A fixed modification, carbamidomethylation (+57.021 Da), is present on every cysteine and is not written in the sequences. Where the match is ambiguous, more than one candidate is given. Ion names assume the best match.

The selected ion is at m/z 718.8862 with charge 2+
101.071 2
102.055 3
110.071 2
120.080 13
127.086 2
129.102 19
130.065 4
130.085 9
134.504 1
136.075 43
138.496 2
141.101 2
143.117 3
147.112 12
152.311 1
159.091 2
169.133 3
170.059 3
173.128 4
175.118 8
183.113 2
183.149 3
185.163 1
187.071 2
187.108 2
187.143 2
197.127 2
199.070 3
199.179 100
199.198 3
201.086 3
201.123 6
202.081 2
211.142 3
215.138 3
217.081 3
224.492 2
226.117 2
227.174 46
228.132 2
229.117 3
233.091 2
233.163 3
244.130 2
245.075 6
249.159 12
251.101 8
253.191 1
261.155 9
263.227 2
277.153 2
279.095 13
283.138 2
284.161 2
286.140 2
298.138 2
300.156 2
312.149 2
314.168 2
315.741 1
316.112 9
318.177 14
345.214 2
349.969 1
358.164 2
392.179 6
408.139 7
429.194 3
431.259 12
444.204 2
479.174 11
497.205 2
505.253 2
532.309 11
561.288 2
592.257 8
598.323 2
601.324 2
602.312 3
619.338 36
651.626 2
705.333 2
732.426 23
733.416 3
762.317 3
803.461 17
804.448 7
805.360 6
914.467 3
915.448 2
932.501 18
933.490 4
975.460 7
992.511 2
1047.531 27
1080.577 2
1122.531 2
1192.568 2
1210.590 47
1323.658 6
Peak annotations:
- 199.18: a2
- 1210.59: y11
- 227.17: b2
- 136.08: Y immonium
- 619.34: y6
- 1047.53: y10
- 732.43: y7
- 129.10: y1-18
- 932.50: y9
- 803.46: y8
- 318.18: y3
- 279.10: internal YD
- 147.11: y1
- 431.26: y4
- 249.16: internal LY-28
- 532.31: y5
- 479.17: internal YDEA
- 261.16: y2
- 316.11: internal DEA
- 130.09: y1-17
- 251.10: internal YD-28
- 408.14: internal YDE
- 1323.66: y12
- 201.12: internal IS
- 392.18: internal LYD
- 245.08: internal DE
- 173.13: internal IS-28
- 201.09: internal EA
- 215.14: internal TL
- 602.31: y6-17
- 102.06: E immonium
- 429.19: internal DEAI
- 217.08: internal DE-28
- 244.13: y2-17
- 601.32: y6-18
- 1192.57: y11-18
- 705.33: b6
- 187.14: internal TL-28
- 314.17: internal EAI
- 277.15: internal LY
- 183.11: internal IS-18
- 197.13: internal TL-18
Peptide: ILYDEAISTLGNK (confidence 99%)
Mods: none | Error: +1.4 ppm | Share of listed intensity explained: 78% | Backbone bonds with an ion: 12 of 12 | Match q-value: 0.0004 | Neutral mass: 1435.758 Da

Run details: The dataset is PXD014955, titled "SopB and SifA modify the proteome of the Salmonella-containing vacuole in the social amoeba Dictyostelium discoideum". The study's record names Dictyostelium discoideum and Salmonella enterica subsp. enterica serovar Typhimurium str. 14028S. Proteins were proteolysed with trypsin. Instrument used: Q Exactive. Fragmentation used: HCD.